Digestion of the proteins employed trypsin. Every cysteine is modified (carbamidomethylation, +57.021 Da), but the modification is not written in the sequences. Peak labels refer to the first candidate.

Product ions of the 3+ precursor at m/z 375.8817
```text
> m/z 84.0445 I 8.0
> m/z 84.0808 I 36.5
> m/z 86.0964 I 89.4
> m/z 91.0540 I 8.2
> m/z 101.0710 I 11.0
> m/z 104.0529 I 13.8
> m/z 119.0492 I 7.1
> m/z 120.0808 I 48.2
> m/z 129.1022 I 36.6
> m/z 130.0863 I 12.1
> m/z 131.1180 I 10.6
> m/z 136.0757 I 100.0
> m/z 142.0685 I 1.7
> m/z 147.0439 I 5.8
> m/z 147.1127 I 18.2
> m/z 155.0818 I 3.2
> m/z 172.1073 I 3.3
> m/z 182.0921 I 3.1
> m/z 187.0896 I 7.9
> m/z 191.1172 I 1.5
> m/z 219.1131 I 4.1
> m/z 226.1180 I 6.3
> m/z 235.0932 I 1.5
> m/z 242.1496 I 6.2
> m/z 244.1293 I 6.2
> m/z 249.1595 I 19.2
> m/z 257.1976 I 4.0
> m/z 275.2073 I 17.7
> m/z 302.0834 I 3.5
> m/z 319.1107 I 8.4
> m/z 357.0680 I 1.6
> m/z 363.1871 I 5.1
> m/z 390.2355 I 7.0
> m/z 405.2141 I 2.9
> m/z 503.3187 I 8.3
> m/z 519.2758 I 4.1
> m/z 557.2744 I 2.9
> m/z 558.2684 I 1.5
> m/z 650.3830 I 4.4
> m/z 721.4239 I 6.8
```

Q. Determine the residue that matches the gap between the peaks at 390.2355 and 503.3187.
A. Here the gap is 113.0832, a match for leucine or isoleucine (L/I) with its residue mass of 113.0841.

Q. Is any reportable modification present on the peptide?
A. No, there is none to report.

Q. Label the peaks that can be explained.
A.
84.04: imm. Q-NH3
84.08: imm. K-NH3
86.10: imm. L/I
101.07: imm. Q
120.08: imm. F
129.10: y1-H2O+
130.09: y1-NH3+
136.08: imm. Y
147.11: y1+
191.12: internal-AF-CO
219.11: internal-AF
242.15: internal-LQ
244.13: internal-DK
249.16: a2+
257.20: y2-H2O+
275.21: y2+
390.24: y3+
405.21: b3+
503.32: y4+
650.38: y5+
721.42: y6+

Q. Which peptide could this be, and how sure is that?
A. YLQAFLDKK, 0.99

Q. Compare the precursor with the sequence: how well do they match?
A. m/z (calc) = 375.8816; error = +0.2 ppm.

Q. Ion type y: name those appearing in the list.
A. y1, y2, y3, y4, y5 and y6.

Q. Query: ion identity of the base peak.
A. Assignment for m/z 136.0757: imm. Y, i.e. the immonium ion of tyrosine.

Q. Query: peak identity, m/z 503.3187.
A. The peak at m/z 503.3187 belongs to y4+, i.e. the last 4 residues (LDKK), charge 1+.